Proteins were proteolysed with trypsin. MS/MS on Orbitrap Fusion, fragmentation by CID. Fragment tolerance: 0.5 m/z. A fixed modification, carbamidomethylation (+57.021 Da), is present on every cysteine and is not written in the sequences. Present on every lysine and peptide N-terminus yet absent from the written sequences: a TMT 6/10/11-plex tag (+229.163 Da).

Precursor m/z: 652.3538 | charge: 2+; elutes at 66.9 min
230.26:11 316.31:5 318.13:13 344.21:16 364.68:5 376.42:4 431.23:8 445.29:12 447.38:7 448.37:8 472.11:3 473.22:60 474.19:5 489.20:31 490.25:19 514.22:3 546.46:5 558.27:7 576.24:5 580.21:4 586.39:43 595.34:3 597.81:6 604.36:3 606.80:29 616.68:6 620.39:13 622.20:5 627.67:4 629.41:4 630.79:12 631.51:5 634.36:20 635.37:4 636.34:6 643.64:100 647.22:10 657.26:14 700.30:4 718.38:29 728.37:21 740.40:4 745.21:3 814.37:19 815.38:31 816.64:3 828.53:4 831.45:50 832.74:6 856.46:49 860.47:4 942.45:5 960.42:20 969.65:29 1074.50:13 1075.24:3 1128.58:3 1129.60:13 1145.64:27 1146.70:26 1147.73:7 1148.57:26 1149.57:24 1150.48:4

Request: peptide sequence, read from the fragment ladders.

The precursor, m/z 652.3538 with charge state 2+, has neutral mass 1302.693 Da.

Here is the y series, read from the C-terminus and starting from water plus a proton (19.018):
y? 448.37: +429.35 = a gap, left open
y? 576.24: +127.87 = Q
y? 647.22: +70.98 = A
y? 718.38: +71.16 = A
y? 831.45: +113.07 = L/I
y? 960.42: +128.97 = E
Subtracting the last y ion from MH+: 343.28 = N with the terminal +229.16

From the N-terminus, the b series, with one proton (1.007) as its origin:
b1 344.21: +343.20 = N with the terminal +229.16
b2 473.22: +129.01 = E
b3 586.39: +113.17 = L/I
b4 657.26: +70.87 = A
b5 728.37: +71.11 = A
b6 856.46: +128.09 = Q
b7 969.65: +113.19 = L/I
b8 1129.60: +159.95 = C(+57.02)
Delta mass, final b ion to full peptide (MH+ minus water): 156.09 = R

The match is NEIAAQICR (calculated mass 1302.692 Da). Caveat: nothing in these steps tells L from I.

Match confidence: 0.99
Annotation: y3 at 448.37, y4 at 576.24, y5 at 647.22, y6 at 718.38, y7 at 831.45, y8 at 960.42, b1 at 344.21, b2 at 473.22, b3 at 586.39, b4 at 657.26, b5 at 728.37, b6 at 856.46, b7 at 969.65, b8 at 1129.60, y2-NH3 at 318.13, y3-NH3 at 431.23, y7-NH3 at 814.37, y8-H2O at 942.45, a1 at 316.31, a2 at 445.29, a6 at 828.53, precursor-H2O^2 at 643.64, b2 isotope at 474.19